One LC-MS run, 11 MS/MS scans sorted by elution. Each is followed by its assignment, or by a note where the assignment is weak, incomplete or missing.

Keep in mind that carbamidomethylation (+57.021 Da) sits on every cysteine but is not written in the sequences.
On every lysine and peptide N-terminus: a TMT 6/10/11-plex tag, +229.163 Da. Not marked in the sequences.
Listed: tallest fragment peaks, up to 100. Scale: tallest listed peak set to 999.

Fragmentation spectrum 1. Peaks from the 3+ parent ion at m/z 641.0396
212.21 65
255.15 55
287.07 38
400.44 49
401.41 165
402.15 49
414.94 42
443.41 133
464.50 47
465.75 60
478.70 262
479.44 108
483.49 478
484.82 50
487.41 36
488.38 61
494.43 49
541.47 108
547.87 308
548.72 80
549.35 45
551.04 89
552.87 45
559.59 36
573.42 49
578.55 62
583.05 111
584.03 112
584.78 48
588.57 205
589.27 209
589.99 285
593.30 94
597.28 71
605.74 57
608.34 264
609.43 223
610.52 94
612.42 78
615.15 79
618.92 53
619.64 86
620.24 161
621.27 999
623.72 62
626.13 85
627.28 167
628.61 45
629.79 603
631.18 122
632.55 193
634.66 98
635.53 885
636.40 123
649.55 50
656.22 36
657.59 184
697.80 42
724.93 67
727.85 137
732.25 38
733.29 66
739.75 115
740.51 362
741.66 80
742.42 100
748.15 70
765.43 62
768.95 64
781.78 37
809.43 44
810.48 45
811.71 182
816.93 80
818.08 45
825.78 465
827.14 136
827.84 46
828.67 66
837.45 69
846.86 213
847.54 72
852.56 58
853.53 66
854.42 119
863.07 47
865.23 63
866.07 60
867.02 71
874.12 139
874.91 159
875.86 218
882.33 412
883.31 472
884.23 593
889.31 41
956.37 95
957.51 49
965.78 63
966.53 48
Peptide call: GRPASEEKPAPAPR
How sure: very high
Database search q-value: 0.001
Protein: Alpha/beta-glucosidase agdc (PAPYR_7797, A0ABQ8UG69)
Interpreted peaks: y(6) 608.34 | y(7)++ 483.49 | y(8)++ 547.87 | y(9)++ 612.42 | b(1) 287.07 | b(2) 443.41 | b(7) 956.37 | b(7)++ 478.70 | b(8)++ 657.59 | b(12)++ 825.78 | b(13)++ 874.12 | b(4)-H2O 593.30 | b(7) 13C 957.51

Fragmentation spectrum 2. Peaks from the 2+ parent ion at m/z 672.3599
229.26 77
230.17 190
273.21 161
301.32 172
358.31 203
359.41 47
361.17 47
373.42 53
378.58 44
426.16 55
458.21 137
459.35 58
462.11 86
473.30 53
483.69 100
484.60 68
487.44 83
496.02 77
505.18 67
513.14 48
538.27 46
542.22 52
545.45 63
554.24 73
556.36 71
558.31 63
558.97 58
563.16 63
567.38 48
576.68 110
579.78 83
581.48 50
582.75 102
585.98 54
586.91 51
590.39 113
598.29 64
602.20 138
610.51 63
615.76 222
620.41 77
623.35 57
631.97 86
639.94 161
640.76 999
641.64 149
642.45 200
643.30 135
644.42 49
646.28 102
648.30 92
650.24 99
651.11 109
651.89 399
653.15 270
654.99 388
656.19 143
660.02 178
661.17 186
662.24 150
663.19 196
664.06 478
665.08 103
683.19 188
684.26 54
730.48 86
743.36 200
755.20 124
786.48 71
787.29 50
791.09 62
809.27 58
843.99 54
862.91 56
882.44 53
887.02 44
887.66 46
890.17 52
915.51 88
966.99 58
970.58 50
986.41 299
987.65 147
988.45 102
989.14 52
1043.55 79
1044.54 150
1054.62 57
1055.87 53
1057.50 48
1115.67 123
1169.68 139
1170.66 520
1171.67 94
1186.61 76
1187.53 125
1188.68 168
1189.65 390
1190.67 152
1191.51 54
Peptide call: AGPVEAQTADR
How sure: very high
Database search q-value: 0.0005
Protein: Uncharacterized protein (PAPYR_7681, A0ABQ8UCF8)
Interpreted peaks: y(3) 361.17 | y(4) 462.11 | y(5) 590.39 | y(6) 661.17 | y(9) 986.41 | y(10) 1043.55 | b(1) 301.32 | b(2) 358.31 | b(4) 554.24 | b(5) 683.19 | b(7) 882.44 | b(9) 1054.62 | b(10) 1169.68 | a(1) 273.21 | precursor-H2O++ 663.19 | b(2) 13C 359.41 | b(5) 13C 684.26

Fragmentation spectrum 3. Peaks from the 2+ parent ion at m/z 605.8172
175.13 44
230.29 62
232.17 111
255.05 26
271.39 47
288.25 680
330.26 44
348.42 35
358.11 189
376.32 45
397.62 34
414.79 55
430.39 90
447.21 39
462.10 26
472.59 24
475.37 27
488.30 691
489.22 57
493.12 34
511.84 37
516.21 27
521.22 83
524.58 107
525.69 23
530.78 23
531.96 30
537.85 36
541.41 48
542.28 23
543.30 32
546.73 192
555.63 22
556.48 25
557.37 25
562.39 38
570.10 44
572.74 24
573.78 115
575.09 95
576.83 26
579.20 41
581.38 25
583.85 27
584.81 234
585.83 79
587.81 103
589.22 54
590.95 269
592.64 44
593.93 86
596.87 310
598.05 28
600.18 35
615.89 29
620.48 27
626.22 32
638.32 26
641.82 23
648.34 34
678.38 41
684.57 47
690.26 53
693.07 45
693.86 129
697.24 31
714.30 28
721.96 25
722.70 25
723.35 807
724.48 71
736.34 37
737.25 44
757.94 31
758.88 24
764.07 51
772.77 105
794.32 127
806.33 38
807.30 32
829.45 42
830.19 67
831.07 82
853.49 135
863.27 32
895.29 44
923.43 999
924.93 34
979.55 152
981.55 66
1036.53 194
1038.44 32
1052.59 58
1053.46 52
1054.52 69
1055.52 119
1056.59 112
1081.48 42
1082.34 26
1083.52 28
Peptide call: QYSDAELR
How sure: high
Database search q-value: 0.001
Protein: Uncharacterized protein (PAPYR_10769, A0ABQ8U7W0)
Interpreted peaks: y(1) 175.13 | y(2) 288.25 | y(4) 488.30 | y(6) 690.26 | y(7) 853.49 | b(1) 358.11 | b(2) 521.22 | b(4) 723.35 | b(5) 794.32 | b(6) 923.43 | b(7) 1036.53 | a(1) 330.26 | precursor-H2O++ 596.87 | y(4) 13C 489.22 | b(4) 13C 724.48

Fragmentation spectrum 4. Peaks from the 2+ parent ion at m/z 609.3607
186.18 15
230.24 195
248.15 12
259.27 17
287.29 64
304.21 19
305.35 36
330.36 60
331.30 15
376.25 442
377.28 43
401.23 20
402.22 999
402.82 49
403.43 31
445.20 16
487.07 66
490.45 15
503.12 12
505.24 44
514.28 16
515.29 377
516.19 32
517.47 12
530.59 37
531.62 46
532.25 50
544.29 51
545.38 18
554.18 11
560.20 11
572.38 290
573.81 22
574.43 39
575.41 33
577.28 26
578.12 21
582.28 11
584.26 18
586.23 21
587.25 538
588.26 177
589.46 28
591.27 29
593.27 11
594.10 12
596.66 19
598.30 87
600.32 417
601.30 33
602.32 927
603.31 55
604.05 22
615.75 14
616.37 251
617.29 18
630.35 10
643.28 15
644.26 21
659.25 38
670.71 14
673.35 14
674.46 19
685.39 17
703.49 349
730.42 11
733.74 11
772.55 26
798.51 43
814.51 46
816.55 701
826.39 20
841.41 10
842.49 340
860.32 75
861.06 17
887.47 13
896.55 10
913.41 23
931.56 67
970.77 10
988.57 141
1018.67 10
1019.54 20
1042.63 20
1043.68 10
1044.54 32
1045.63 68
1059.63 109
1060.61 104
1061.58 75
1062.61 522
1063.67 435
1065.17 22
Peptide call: GDLTPEK
How sure: very high
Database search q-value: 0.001
Protein: N-terminal acetyltransferase A complex auxiliary subunit NAA15 (PAPYR_9584, A0ABQ8UAQ7)
Interpreted peaks: y(1) 376.25 | y(2) 505.24 | y(3) 602.32 | y(4) 703.49 | y(5) 816.55 | y(6) 931.56 | b(1) 287.29 | b(2) 402.22 | b(3) 515.29 | b(4) 616.37 | b(6) 842.49 | y(5)-H2O 798.51 | b(4)-H2O 598.30 | a(6) 814.51 | precursor-H2O++ 600.32 | y(1) 13C 377.28 | b(3) 13C 516.19 | y(3) 13C 603.31 | b(4) 13C 617.29

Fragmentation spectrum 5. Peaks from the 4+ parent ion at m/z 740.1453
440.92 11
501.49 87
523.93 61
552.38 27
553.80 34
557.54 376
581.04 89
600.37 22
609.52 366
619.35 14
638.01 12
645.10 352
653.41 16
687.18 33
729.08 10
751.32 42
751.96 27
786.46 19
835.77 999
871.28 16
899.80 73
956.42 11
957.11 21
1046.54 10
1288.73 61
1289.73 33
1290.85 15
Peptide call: NVDDLLM[Oxidation]GGGAPAPVAQPEAPAHAGK
How sure: high
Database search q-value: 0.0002
Protein: 60S acidic ribosomal protein P1 (PAPYR_11748, A0ABQ8U5K9)
Interpreted peaks: y(9)++ 553.80 | y(13)++ 751.32 | y(13)+++ 501.49 | y(15)++ 835.77 | y(15)+++ 557.54 | y(20)+++ 687.18 | b(5) 786.46 | b(7)++ 523.93 | b(8)++ 552.38 | b(10)++ 609.52 | b(11) 1288.73 | b(11)++ 645.10 | b(9)++ or y(16)+++ 581.04 | b(11) 13C 1289.73

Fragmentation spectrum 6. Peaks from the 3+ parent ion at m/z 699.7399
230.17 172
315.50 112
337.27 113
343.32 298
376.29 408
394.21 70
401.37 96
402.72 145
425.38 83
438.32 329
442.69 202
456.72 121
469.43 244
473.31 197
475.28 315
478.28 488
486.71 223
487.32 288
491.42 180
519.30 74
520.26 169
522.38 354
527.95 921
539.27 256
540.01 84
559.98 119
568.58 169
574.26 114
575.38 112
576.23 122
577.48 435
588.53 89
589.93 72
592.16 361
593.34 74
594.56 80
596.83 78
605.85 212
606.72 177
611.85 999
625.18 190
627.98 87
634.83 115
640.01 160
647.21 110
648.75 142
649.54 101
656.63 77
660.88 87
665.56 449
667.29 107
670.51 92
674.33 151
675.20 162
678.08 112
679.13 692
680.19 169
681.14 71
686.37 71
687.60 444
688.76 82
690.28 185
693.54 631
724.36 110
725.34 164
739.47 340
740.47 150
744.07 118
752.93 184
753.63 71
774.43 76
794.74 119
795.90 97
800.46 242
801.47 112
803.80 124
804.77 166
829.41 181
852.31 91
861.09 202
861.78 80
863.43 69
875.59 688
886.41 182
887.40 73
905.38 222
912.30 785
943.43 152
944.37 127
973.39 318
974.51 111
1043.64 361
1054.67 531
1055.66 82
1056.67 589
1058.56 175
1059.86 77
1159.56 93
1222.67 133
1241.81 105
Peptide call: LPVPPAAPAPAGPATAAAATR
How sure: high
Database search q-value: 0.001
Protein: Structural maintenance of chromosomes protein (PAPYR_1950, A0ABQ8UV10)
Interpreted peaks: y(10) 886.41 | y(12) 1054.67 | y(12)++ 527.95 | y(14) 1222.67 | y(14)++ 611.85 | b(1) 343.32 | b(7) 875.59 | b(9) 1043.64 | b(12)++ 634.83 | y(9) or y(19)++ 829.41 | y(10) 13C 887.40 | y(12) 13C 1055.66

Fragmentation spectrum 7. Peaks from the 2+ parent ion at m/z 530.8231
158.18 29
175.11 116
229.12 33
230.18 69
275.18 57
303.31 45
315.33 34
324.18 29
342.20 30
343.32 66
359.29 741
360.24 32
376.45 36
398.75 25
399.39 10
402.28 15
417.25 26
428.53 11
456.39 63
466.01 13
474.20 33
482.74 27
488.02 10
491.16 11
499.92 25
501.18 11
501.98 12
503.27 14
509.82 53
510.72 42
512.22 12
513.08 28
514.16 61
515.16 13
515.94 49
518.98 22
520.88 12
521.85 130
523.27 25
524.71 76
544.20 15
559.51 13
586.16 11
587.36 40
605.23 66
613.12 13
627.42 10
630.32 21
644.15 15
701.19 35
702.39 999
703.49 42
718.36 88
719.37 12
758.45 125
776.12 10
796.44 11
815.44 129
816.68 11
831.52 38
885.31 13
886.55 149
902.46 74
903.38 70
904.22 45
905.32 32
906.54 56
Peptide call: LLMDLAR
How sure: very high
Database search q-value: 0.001
Protein: Get3/AsnA (PAPYR_7990, A0ABQ8UBM9)
Interpreted peaks: y(1) 175.11 | y(3) 359.29 | y(4) 474.20 | y(5) 605.23 | y(6) 718.36 | b(1) 343.32 | b(2) 456.39 | b(4) 702.39 | b(5) 815.44 | b(6) 886.55 | y(1)-NH3 158.18 | y(3)-NH3 342.20 | a(1) 315.33 | precursor-H2O++ 521.85 | y(3) 13C 360.24 | b(4) 13C 703.49 | y(6) 13C 719.37

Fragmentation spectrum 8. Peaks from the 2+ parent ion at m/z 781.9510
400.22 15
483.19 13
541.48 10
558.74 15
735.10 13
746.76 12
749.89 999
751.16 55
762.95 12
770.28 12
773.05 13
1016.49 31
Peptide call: GLM[Oxidation]PSQIGVFLR
How sure: low
Interpreted peaks: y(9) 1016.49

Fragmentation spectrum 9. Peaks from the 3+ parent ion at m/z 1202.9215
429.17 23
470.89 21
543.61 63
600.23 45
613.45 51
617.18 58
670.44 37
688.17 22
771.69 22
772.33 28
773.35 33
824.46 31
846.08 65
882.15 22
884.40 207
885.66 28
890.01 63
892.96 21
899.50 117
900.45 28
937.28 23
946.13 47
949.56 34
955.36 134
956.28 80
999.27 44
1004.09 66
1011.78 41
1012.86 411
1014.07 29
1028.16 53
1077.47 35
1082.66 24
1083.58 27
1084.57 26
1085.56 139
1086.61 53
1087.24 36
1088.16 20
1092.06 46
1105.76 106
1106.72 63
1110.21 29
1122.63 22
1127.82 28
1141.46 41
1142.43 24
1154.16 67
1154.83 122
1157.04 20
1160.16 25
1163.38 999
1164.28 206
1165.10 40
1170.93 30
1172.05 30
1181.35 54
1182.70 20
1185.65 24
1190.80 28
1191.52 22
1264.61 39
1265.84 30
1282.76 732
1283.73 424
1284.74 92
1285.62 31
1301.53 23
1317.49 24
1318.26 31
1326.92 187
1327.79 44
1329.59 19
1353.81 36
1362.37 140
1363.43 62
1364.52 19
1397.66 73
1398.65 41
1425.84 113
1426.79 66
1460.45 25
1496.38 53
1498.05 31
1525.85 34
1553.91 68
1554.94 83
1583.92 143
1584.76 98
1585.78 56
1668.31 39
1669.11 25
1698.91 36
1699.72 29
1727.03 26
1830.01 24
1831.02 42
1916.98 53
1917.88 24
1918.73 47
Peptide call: AQALGTQWIQVQHSMDWDPTEAPVASEEPR
How sure: very high
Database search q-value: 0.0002
Protein: Narbonolide/10-deoxymethynolide synthase PikA1 (PAPYR_8948, A0ABQ8U9J5)
Interpreted peaks: y(5) 617.18 | y(8) 884.40 | y(11) 1185.65 | y(12) 1282.76 | y(13) 1397.66 | y(14) 1583.92 | y(15) 1698.91 | y(17) 1916.98 | b(2) 429.17 | b(4) 613.45 | b(5) 670.44 | b(7) 899.50 | b(8) 1085.56 | b(11) 1425.84 | b(12) 1553.91 | b(16)++ 1012.86 | b(17)++ 1105.76 | b(18)++ 1163.38 | b(22)++ 1362.37 | b(28)++ 1668.31 | y(12)-H2O 1264.61 | y(9) or b(15)++ 955.36 | b(21)++ or b(10) 1326.92 | b(7) 13C 900.45 | b(8) 13C 1086.61 | y(12) 13C 1283.73 | y(13) 13C 1398.65 | b(11) 13C 1426.79 | y(14) 13C 1584.76 | y(15) 13C 1699.72 | y(17) 13C 1917.88

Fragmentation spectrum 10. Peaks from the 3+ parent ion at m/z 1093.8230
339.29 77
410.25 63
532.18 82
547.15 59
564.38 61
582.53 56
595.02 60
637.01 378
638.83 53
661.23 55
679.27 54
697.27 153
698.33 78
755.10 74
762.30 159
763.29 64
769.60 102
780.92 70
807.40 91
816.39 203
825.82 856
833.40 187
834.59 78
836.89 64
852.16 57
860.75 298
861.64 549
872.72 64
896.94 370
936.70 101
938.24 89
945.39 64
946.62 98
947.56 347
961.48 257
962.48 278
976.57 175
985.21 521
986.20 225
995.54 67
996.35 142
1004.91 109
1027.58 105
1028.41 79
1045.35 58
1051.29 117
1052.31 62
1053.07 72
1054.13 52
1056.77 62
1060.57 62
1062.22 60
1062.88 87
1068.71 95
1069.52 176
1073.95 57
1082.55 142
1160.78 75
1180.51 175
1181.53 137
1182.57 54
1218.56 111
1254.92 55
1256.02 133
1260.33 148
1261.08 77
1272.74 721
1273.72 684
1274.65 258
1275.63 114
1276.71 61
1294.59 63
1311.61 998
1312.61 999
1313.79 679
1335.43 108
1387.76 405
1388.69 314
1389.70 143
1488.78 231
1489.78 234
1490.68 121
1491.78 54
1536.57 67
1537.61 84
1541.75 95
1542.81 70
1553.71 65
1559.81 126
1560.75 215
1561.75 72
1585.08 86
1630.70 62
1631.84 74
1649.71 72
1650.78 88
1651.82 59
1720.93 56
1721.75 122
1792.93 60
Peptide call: DAMMEEDEMPQLAATDPDVQATEDELR
How sure: very high
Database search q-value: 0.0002
Protein: B30.2/SPRY domain-containing protein (PAPYR_9781, A0ABQ8UBA0)
Interpreted peaks: y(6) 762.30 | y(7) 833.40 | y(8) 961.48 | y(9) 1060.57 | y(11) 1272.74 | y(11)++ 637.01 | y(12) 1387.76 | y(13) 1488.78 | y(14) 1559.81 | y(15) 1630.70 | y(16)++ 872.72 | y(17)++ 936.70 | y(18)++ 985.21 | b(5) 807.40 | b(8) 1180.51 | b(9) 1311.61 | b(11) 1536.57 | b(12) 1649.71 | b(13) 1720.93 | b(16)++ 1004.91 | b(17)++ 1053.07 | y(14)-H2O 1541.75 | b(12)-H2O 1631.84 | b(15)-H2O++ 938.24 | b(16)-H2O++ 995.54 | y(6) 13C 763.29 | y(7) 13C 834.59 | b(8) 13C 1181.53 | y(11) 13C 1273.72 | b(9) 13C 1312.61 | y(12) 13C 1388.69 | y(13) 13C 1489.78 | b(12) 13C 1650.78

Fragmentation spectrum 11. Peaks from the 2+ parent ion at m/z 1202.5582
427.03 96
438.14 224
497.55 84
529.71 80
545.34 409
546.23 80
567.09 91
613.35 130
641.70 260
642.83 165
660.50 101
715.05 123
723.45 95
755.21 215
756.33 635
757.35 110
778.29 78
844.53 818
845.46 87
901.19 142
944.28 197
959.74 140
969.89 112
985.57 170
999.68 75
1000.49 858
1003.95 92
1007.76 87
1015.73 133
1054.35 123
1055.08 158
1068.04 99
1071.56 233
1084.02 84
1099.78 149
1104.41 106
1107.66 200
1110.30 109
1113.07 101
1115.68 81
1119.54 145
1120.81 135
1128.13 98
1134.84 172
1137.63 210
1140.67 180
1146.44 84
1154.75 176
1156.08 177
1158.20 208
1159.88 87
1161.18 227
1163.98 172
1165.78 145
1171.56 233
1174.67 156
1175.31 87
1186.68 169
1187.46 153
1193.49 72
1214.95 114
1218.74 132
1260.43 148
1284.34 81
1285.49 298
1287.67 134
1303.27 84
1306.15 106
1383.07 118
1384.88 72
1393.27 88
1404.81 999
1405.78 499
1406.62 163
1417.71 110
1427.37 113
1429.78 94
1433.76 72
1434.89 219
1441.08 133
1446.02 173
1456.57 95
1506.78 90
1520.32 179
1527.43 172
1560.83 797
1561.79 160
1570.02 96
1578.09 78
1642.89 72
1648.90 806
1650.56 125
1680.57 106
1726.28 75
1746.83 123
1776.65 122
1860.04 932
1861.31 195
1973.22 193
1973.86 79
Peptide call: AGPGEDEDWVCDLADIWAR
How sure: very high
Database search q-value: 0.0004
Protein: Uncharacterized protein (PAPYR_3364, A0ABQ8UUE1)
Interpreted peaks: y(4) 545.34 | y(5) 660.50 | y(7) 844.53 | y(8) 959.74 | y(9) 1119.54 | y(10) 1218.74 | y(11) 1404.81 | y(13) 1648.90 | b(5) 641.70 | b(6) 756.33 | b(8) 1000.49 | b(9) 1186.68 | b(12) 1560.83 | b(15) 1860.04 | y(14)-NH3 1746.83 | a(5) 613.35 | precursor-H2O++ 1193.49 | y(4) 13C 546.23 | b(6) 13C 757.35 | y(7) 13C 845.46 | y(11) 13C 1405.78 | b(12) 13C 1561.79

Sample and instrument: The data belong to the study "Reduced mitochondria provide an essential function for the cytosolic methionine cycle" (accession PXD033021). The sample was prepared from Paratrimastix pyriformis. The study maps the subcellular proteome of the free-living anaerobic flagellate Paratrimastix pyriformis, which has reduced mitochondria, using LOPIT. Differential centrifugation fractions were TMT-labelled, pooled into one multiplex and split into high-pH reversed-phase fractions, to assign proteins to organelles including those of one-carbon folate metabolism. Recorded for this sample: material: cells; tmt channels: differential centrifugation subcellular fractions (LOPIT). Proteins were digested with trypsin. Instrument = Orbitrap Fusion; fragmentation = CID. The fragment scans are low resolution (about ±0.5 m/z).